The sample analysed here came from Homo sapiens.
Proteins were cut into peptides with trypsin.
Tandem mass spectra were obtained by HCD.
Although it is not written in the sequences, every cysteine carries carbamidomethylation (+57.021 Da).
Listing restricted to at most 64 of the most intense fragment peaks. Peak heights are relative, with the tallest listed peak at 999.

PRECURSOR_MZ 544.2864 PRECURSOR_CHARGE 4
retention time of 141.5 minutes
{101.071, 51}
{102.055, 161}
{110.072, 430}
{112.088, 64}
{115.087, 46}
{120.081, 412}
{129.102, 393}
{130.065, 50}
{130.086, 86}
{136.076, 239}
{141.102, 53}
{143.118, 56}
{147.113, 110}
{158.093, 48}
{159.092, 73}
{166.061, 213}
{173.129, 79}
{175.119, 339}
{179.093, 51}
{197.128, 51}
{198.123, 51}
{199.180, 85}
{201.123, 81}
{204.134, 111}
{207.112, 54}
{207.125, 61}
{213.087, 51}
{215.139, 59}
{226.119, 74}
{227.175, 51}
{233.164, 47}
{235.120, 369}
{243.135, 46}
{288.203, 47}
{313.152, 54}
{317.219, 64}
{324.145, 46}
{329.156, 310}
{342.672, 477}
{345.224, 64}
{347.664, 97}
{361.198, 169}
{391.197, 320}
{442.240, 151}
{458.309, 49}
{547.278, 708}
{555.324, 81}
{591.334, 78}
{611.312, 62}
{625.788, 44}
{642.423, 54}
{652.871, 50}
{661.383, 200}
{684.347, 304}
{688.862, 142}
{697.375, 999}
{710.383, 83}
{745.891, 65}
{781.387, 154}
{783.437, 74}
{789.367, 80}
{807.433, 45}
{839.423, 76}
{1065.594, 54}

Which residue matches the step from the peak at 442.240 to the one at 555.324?
The match is leucine or isoleucine (L/I): gap 113.084, residue mass 113.084.

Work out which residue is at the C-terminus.
It is arginine (R).

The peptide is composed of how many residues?
Its length is 17 residues.

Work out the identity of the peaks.
175.119 [y1+] | 361.198 [y2+] | 547.278 [y3+] | 342.672 [y4++] | 781.387 [y5+] | 391.197 [y5++] | 329.156 [b3+] | 442.240 [b4+] | 555.324 [b5+] | 783.437 [b7+] | 591.334 [b10++] | 697.375 [b12++] | 158.093 [y1-NH3+] | 688.862 [b12-NH3++] | 199.180 [internal-II-CO] | 207.125 [internal-PH-CO] | 213.087 [internal-PD] | 215.139 [internal-IE-CO] | 227.175 [internal-II] | 235.120 [internal-PH] | 243.135 [internal-IE] | 324.145 [internal-HW] | 102.055 [immonium E] | 110.072 [immonium H] | 112.088 [immonium R-NH3] | 159.092 [immonium W]

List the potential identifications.
RGDIIEVLERPDPHWWR (almost certain)

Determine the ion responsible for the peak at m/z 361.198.
For m/z 361.198, the assignment is y2+: the last 2 residues (WR), charge 1+.

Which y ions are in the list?
y1, y2, y3, y4 and y5.

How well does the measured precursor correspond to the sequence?
m/z calculated: 544.2868. Resulting error: -0.7 ppm.

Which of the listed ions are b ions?
b3, b4, b5, b7, b10 and b12.